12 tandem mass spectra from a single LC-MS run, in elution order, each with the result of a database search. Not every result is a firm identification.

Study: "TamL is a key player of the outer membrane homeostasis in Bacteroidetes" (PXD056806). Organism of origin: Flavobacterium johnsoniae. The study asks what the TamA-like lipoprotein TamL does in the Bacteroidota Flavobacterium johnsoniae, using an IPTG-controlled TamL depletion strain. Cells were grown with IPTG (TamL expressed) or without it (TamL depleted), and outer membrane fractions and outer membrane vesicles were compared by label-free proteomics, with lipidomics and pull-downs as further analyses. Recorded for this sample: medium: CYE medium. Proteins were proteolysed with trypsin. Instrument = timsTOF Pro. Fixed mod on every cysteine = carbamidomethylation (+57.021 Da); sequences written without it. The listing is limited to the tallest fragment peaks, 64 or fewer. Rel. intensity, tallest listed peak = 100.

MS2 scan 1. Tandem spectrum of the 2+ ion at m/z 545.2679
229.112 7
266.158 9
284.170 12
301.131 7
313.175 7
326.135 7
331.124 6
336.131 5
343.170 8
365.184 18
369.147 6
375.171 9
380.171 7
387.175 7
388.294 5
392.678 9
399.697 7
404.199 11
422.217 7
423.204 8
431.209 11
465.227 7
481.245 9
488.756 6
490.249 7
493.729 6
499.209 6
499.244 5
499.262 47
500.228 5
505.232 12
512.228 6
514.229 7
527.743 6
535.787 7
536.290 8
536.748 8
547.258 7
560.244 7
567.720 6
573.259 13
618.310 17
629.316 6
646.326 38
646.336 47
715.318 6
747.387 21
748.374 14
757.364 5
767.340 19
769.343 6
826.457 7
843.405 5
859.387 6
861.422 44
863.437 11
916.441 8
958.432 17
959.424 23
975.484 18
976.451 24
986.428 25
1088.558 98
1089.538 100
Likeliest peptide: LDNTFSAGHK
Match probability: 99%
Fragment annotation: 284.170 = y2; 499.262 = y5; 646.326 = y6; 747.387 = y7; 861.422 = y8; 431.209 = y8²⁺; 976.451 = y9; 481.245 = y5-H2O; 629.316 = y6-NH3; 365.184 = y7-H2O²⁺; 843.405 = y8-H2O; 422.217 = y8-H2O²⁺; 958.432 = y9-H2O; 959.424 = y9-NH3; 326.135 = b3-NH3; 573.259 = b5-H2O; 536.748 = parent-NH3²⁺; 1089.538 = parent; 331.124 = int DNT

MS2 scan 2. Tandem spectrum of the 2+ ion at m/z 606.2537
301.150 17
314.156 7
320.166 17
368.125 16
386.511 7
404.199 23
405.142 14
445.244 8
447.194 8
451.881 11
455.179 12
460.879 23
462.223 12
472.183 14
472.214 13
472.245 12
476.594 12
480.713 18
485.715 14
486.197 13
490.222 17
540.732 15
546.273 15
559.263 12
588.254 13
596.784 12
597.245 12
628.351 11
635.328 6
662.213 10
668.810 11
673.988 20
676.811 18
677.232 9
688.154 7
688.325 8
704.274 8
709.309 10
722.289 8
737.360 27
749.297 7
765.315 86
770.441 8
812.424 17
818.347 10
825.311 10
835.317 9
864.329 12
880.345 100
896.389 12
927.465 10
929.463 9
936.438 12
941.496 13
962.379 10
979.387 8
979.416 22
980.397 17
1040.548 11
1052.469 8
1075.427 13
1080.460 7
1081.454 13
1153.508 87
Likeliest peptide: MTVDGMSGNN(deam)GK
Match probability: 45%
Alternative assignments: MTVDGMSGN(deam)NGK, probability 30%
Localization is not certain.
Fragment annotation (first sequence): 490.222 = y5; 765.315 = y8; 880.345 = y9; 979.416 = y10; 1080.460 = y11; 540.732 = y11²⁺; 447.194 = b4; 722.289 = b7; 301.150 = y3-H2O; 962.379 = y10-NH3; 314.156 = b3-H2O; 486.197 = b5-H2O; 704.274 = b7-H2O; 597.245 = parent-H2O²⁺

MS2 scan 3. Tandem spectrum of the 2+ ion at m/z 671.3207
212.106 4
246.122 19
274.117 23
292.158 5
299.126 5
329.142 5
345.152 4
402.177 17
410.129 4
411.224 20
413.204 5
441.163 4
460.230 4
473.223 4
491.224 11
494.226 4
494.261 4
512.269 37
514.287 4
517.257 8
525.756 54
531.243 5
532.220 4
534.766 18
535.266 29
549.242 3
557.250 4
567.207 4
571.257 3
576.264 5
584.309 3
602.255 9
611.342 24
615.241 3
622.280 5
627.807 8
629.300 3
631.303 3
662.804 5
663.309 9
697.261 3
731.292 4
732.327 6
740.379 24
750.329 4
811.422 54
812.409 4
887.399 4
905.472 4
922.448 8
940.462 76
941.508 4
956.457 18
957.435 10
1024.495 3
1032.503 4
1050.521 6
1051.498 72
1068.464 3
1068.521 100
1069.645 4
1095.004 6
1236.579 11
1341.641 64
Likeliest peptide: SWQEAEVTTYK
Match probability: 99%
Fragment annotation: 411.224 = y3; 512.269 = y4; 611.342 = y5; 740.379 = y6; 811.422 = y7; 940.462 = y8; 1068.521 = y9; 534.766 = y9²⁺; 627.807 = y10²⁺; 274.117 = b2; 402.177 = b3; 602.255 = b5; 731.292 = b6; 494.261 = y4-H2O; 922.448 = y8-H2O; 1050.521 = y9-H2O; 1051.498 = y9-NH3; 525.756 = y9-H2O²⁺; 1236.579 = y10-H2O; 246.122 = a2; 662.804 = parent-NH3²⁺

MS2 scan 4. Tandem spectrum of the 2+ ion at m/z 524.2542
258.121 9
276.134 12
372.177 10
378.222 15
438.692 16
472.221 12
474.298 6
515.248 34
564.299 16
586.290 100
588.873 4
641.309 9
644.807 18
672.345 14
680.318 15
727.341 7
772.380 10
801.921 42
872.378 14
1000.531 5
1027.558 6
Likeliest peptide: QFWPNAER
Match probability: 45%
Fragment annotation: 586.290 = y5; 772.380 = y6; 276.134 = b2; 472.221 = y4-NH3; 258.121 = b2-H2O; 515.248 = parent-H2O²⁺

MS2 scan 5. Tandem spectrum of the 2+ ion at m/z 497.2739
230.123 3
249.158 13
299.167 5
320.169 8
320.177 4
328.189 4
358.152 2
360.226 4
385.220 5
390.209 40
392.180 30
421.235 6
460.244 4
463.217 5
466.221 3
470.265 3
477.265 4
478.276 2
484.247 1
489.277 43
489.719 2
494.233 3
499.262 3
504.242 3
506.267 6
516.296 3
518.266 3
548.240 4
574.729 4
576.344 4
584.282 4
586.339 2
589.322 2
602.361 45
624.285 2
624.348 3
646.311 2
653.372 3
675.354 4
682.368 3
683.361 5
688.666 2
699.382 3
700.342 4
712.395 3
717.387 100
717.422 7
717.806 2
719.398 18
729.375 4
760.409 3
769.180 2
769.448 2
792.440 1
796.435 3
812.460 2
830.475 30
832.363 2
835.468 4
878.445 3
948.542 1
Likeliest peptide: YLDLVASGR
Match probability: 90%
Alternative assignments: YIDLVASGR, probability 10%
The I/L forms fit the peaks equally well.
Fragment annotation (first sequence): 390.209 = y4; 489.277 = y5; 602.361 = y6; 717.387 = y7; 830.475 = y8; 392.180 = b3; 699.382 = y7-H2O; 812.460 = y8-H2O; 249.158 = a2; 328.189 = int DLV

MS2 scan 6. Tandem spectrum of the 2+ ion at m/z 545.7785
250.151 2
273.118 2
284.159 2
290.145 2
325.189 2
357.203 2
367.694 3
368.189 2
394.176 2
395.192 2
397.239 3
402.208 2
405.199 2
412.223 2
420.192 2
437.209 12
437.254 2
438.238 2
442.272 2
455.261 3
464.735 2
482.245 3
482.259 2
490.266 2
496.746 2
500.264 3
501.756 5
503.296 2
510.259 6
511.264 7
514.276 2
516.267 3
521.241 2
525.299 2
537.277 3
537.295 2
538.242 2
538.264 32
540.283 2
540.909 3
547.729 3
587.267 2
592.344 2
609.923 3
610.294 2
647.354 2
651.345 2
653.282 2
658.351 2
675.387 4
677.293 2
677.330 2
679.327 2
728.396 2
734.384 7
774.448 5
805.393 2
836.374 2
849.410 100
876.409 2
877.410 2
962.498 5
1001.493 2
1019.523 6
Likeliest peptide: AGIDT(-h2o)ITFDR
Match probability: 90%
Fragment annotation: 290.145 = y2; 437.209 = y3; 538.264 = y4; 651.345 = y5; 734.384 = y6; 367.694 = y6²⁺; 849.410 = y7; 962.498 = y8; 1019.523 = y9; 510.259 = y9²⁺; 273.118 = y2-NH3; 420.192 = y3-NH3; 521.241 = y4-NH3; 1001.493 = y9-H2O; 501.756 = y9-NH3²⁺; 537.277 = parent-NH3²⁺

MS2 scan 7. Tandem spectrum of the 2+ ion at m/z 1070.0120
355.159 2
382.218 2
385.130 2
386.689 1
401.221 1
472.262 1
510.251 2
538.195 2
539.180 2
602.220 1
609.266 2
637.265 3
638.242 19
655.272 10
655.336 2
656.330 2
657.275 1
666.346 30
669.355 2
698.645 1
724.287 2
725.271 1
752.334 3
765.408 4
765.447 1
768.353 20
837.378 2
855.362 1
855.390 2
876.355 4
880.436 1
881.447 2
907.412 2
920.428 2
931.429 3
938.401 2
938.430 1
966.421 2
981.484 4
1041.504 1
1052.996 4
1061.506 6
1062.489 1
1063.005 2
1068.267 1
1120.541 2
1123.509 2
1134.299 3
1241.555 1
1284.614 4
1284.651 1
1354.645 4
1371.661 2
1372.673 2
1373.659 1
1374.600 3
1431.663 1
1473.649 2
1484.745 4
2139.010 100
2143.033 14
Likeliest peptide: T(-h2o)DADGNVISTTTTDVPTSFSK
Match probability: 20%
Alternative assignments: TD(-h2o)ADGNVISTTTTDVPTSFSK, probability 10%; TDAD(-h2o)GNVISTTTTDVPTSFSK, probability 10%
Localization is not certain.
Fragment annotation (first sequence): 666.346 = y6; 765.408 = y7; 880.436 = y8; 981.484 = y9; 1284.614 = y12; 1371.661 = y13; 1484.745 = y14; 385.130 = b4; 655.272 = b7; 768.353 = b8; 855.390 = b9; 1374.600 = b14; 1473.649 = b15; 1354.645 = y13-NH3; 538.195 = b6-H2O; 539.180 = b6-NH3; 637.265 = b7-H2O; 638.242 = b7-NH3; 837.378 = b9-H2O; 938.430 = b10-H2O; 1241.555 = b13-H2O; 1061.506 = parent-NH3²⁺; 2139.010 = parent; 1372.673 = y13 13C

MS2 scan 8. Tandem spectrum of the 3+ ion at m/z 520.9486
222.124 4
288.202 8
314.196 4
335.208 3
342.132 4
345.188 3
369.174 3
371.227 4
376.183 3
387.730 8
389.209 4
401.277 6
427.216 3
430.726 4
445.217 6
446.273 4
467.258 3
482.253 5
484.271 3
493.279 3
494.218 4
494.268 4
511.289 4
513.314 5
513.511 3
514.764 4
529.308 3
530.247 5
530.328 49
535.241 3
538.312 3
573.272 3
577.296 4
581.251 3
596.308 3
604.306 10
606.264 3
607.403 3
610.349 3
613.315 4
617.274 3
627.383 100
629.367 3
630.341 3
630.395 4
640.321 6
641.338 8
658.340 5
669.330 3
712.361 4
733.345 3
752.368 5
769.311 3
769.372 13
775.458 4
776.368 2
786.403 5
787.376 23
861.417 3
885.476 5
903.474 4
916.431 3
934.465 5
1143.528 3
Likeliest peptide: EKLGTQ(deam)EFPEILR
Match probability: 99%
Fragment annotation: 288.202 = y2; 530.328 = y4; 627.383 = y5; 314.196 = y5²⁺; 387.730 = y6²⁺; 371.227 = b3; 529.308 = b5; 658.340 = b6; 787.376 = b7; 934.465 = b8; 610.349 = y5-NH3; 885.476 = y7-H2O; 511.289 = b5-H2O; 640.321 = b6-H2O; 769.372 = b7-H2O; 916.431 = b8-H2O; 1143.528 = b10-NH3

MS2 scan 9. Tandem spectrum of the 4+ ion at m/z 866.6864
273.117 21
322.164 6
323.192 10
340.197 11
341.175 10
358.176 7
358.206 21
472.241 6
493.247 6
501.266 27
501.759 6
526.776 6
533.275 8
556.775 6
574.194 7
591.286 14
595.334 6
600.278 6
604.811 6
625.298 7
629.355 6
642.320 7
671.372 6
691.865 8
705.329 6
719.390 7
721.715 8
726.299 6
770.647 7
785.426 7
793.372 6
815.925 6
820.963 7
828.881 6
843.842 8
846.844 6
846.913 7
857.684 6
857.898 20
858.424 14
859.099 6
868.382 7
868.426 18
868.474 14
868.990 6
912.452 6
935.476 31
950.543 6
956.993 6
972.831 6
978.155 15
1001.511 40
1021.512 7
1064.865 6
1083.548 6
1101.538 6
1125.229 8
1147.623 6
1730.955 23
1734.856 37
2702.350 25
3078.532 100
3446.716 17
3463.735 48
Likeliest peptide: TNGIFQTQADIDNYKNAAGVVIQ(deam)PNAKPGDFR
Match probability: 25%
Alternative assignments: TNGIFQTQADIDNYKN(deam)AAGVVIQPNAKPGDFR, probability 15%; TNGIFQTQADIDN(deam)YKNAAGVVIQPNAKPGDFR, probability 15%; TNGIFQTQ(deam)ADIDNYKNAAGVVIQPNAKPGDFR, probability 10%
Localization is not certain.
Fragment annotation (first sequence): 591.286 = y5; 719.390 = y6; 1001.511 = y9; 501.266 = y9²⁺; 785.426 = y15²⁺; 2702.350 = y25; 3078.532 = y28; 1083.548 = y30³⁺; 273.117 = b3; 533.275 = b5; 556.775 = y10-H2O²⁺; 846.913 = b15-NH3²⁺; 3463.735 = parent

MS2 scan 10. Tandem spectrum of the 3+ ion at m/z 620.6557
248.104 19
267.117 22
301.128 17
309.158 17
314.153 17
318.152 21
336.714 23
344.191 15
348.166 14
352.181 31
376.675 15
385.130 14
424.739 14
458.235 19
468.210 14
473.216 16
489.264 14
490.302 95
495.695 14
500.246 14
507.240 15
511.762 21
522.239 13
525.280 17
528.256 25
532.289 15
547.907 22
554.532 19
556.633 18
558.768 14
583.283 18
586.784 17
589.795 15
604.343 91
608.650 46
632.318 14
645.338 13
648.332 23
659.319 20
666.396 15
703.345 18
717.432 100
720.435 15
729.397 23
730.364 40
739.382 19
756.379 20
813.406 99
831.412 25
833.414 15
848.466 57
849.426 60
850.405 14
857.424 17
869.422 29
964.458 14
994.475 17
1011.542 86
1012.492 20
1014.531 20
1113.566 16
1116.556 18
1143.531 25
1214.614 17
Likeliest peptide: FKNWATTYMINPFVK
Match probability: 90%
Fragment annotation: 490.302 = y4; 604.343 = y5; 717.432 = y6; 848.466 = y7; 424.739 = y7²⁺; 1011.542 = y8; 849.426 = b7; 1012.492 = b8; 1143.531 = b9; 857.424 = b14²⁺; 730.364 = b6-H2O; 831.412 = b7-H2O; 994.475 = b8-H2O; 473.216 = int NWAT; 522.239 = int YMIN

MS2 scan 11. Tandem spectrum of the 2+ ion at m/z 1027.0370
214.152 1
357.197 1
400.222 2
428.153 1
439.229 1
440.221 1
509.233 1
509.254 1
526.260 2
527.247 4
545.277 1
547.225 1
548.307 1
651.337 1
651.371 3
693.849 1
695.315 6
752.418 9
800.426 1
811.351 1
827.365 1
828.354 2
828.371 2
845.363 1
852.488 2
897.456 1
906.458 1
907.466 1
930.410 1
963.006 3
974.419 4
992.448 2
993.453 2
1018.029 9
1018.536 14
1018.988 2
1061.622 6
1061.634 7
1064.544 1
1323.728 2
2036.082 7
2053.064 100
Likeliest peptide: QLGTGSWDFPLVTEYVIK
Match probability: 90%
Fragment annotation: 651.371 = y5; 752.418 = y6; 1061.622 = y9; 1323.728 = y11; 906.458 = y16²⁺; 963.006 = y17²⁺; 400.222 = b4; 992.448 = b9; 897.456 = y16-H2O²⁺; 439.229 = b5-H2O; 526.260 = b6-H2O; 527.247 = b6-NH3; 827.365 = b8-H2O; 828.354 = b8-NH3; 214.152 = a2; 1018.029 = parent-H2O²⁺; 2053.064 = parent; 993.453 = b9 13C; 1018.536 = parent-H2O²⁺ 13C

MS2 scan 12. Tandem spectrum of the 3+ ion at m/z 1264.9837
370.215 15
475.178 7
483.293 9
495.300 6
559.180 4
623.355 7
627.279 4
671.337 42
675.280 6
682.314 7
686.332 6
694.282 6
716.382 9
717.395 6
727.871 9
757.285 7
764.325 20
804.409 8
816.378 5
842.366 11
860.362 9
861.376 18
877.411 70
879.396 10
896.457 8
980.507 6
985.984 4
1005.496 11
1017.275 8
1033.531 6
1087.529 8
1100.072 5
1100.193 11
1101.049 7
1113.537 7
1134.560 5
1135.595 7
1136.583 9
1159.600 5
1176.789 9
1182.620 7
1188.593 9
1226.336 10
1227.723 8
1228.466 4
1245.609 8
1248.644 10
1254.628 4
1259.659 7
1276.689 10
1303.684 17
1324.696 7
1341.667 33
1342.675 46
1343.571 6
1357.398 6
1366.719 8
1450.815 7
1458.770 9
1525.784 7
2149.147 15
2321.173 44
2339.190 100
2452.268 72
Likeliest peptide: NDSGTFAALPLTLTN(deam)GAQPVNLAAIPYTTYGGLVAGDK
Match probability: 50%
Alternative assignments: NDSGTFAALPLTLTNGAQPVN(deam)LAAIPYTTYGGLVAGDK, probability 25%; NDSGTFAALPLTLTNGAQ(deam)PVNLAAIPYTTYGGLVAGDK, probability 10%
Localization is not certain.
Fragment annotation (first sequence): 716.382 = y8; 980.507 = y10; 1341.667 = y13; 671.337 = y13²⁺; 727.871 = y14²⁺; 1525.784 = y15; 1458.770 = y29²⁺; 475.178 = b5; 764.325 = b8; 877.411 = b9; 1087.529 = b11; 1188.593 = b12; 2339.190 = b24; 2452.268 = b25; 675.280 = b7-H2O; 860.362 = b9-NH3; 2321.173 = b24-H2O; 1342.675 = y13 13C